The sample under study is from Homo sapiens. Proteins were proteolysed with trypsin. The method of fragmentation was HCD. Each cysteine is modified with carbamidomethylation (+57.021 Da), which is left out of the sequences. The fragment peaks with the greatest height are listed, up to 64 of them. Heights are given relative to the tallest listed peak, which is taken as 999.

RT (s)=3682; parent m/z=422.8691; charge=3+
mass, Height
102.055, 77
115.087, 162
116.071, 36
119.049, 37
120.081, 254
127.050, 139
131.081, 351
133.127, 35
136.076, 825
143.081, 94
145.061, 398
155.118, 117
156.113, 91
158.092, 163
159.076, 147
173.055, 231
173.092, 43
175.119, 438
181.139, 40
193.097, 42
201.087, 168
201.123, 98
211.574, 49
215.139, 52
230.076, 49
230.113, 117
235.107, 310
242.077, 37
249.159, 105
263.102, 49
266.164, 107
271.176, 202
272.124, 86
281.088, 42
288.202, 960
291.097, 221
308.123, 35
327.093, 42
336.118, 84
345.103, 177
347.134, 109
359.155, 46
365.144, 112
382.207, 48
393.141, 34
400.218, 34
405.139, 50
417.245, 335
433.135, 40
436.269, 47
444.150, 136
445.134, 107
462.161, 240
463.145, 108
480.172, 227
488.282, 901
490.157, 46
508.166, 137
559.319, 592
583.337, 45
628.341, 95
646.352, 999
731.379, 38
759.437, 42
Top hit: DGN[+0.9840]GYISAAELR 99%
Modified residues: deamidation on N3 | Formula: C53H83N15O21 | Mass error: -2.6 ppm | Share of listed intensity explained: 74% | Neutral mass: 1265.585 Da
Peak assignments: 175.12 = y1, 288.20 = y2, 417.25 = y3, 488.28 = y4, 559.32 = y5, 646.35 = y6, 759.44 = y7, 173.06 = b2, 345.10 = b4, 508.17 = b5, 158.09 = y1-NH3, 271.18 = y2-NH3, 400.22 = y3-NH3, 628.34 = y6-H2O, 327.09 = b4-H2O, 490.16 = b5-H2O, 145.06 = a2, 480.17 = a5, 115.09 = int(AA-CO), 131.08 = int(SA-CO), 143.08 = int(AA), 159.08 = int(SA), 173.09 = int(AE-CO), 201.09 = int(AE), 201.12 = int(IS), 230.08 = int(GN[+0.9840]G), 230.11 = int(SAA), 272.12 = int(AAE), 336.12 = int(N[+0.9840]GY), 359.16 = int(SAAE), 393.14 = int(GN[+0.9840]GY), 102.06 = E immonium, 136.08 = Y immonium